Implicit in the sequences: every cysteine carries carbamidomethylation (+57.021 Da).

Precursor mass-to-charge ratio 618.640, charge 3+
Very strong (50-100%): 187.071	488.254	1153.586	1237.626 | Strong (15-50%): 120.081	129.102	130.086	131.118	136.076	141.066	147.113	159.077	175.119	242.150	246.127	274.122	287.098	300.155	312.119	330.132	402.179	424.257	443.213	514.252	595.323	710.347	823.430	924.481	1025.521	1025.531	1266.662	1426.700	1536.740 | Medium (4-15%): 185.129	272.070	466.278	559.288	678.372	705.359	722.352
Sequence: GELQCIGATTLDEYRK (70%) or GELQCIGATTIDEYRK (30%)
Identified fragments for the first candidate: {"147.11": "y1", "466.28": "y3", "595.32": "y4", "710.35": "y5", "823.43": "y6", "924.48": "y7", "1025.53": "y8", "1153.59": "y10", "1266.66": "y11", "1426.70": "y12", "187.07": "b2", "300.16": "b3", "129.10": "y1-H2O", "130.09": "y1-NH3", "1536.74": "y13-H2O", "159.08": "a2", "242.15": "internal-LQ", "246.13": "internal-CI-CO", "274.12": "internal-CI", "402.18": "internal-LQC", "136.08": "imm. Y"}

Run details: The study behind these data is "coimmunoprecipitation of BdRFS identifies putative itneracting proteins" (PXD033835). In terms of species, the sample is from Brachypodium distachyon. Cleavage enzyme: trypsin. The peptides were measured on Q Exactive HF. The peak lists were processed by MaxQuant, which moves fragments of known charge to their 1+ m/z.